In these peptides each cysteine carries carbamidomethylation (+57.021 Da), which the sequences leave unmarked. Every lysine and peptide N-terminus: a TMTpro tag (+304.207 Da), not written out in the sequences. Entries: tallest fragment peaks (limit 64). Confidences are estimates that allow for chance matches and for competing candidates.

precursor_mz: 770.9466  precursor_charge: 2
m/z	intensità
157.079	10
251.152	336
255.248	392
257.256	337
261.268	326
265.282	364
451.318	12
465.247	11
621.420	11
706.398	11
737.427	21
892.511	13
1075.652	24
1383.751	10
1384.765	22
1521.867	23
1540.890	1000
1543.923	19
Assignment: GLSSGVGGGGGK
Certainty: fair
Observed mass: 1539.879 Da
Ion assignments: 451.318 (y(1)); 706.398 (b(5)); 892.511 (y(8)); 1540.890 (parent)

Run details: The biological source of the sample is Cricetulus griseus. Recorded for this sample: run type: fraction series; strain: CHO-K1 GS; material: cells; extract: tryptic peptides, high pH reversed-phase fraction; fraction: fraction 3. Enzyme used for proteolysis: trypsin. Instrument = timsTOF Pro.